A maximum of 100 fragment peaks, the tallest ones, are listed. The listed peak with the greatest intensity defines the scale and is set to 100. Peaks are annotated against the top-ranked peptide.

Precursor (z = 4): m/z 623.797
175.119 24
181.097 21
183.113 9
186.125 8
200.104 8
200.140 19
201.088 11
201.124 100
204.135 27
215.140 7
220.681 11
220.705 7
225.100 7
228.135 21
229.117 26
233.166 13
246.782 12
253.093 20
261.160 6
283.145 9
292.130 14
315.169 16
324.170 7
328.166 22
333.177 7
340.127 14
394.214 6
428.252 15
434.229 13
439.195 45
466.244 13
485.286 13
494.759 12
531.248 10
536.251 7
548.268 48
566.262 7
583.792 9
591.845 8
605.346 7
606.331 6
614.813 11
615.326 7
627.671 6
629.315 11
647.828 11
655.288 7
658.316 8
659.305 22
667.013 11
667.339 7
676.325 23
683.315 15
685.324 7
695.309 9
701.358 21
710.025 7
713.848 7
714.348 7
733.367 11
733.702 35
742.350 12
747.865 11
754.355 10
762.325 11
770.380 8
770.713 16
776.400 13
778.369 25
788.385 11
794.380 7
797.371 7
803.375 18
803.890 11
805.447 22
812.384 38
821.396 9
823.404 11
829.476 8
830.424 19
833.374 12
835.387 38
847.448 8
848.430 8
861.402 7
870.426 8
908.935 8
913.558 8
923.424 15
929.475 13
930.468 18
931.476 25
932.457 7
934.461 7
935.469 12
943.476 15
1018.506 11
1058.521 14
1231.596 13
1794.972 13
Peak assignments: 204.135 = y2 +GK | 333.177 = y3 +E | 434.229 = y4 +T | 548.268 = y5 +N | 676.325 = y6 +Q | 823.404 = y7 +F | 685.324 = y17(3+) | 324.170 = b3 +VSH | 439.195 = b4 +D | 536.251 = b5 +P | 683.315 = b6 +F | 754.355 = b7 +A | 583.792 = b10(2+) +QQR | 713.848 = b12(2+) +PY | 778.369 = b13(2+) +E | 835.387 = b14(2+) +N | 908.935 = b15(2+) +F | 186.125 = y2-H2O | 315.169 = y3-H2O | 531.248 = y5-NH3 | 658.316 = y6-H2O | 659.305 = y6-NH3 | 655.288 = y11-NH3(2+) | 797.371 = y13-NH3(2+) | 861.402 = y14-NH3(2+) | 340.127 = internal SHD | 714.348 = b12(2+)+i
First choice: VSHDPFAQQRPYENFQNTEGK [99%]
Monoisotopic mass: 2491.1516 Da; Matched intensity: 29%; Source protein: Receptor-interacting serine/threonine-protein kinase 1 (RIPK1, Q13546); Location: 415-435; Species: Homo sapiens; Observed mass: 2491.159 Da; Order not fixed by the main ion series: V1-H3, Q8-R10, P11-Y12, G20-K21

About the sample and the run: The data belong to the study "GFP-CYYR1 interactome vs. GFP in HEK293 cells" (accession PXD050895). Sampled organism(s): Homo sapiens. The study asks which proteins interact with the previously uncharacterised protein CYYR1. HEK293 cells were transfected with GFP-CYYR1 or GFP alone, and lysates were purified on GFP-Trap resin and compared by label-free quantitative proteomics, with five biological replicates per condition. Sample details: strain: HEK293; material: cell lysate; extract: GFP-Trap affinity pull-down. Proteins were subjected to digestion with trypsin. The measurements used Q Exactive HF-X as the mass spectrometer and HCD for fragmentation.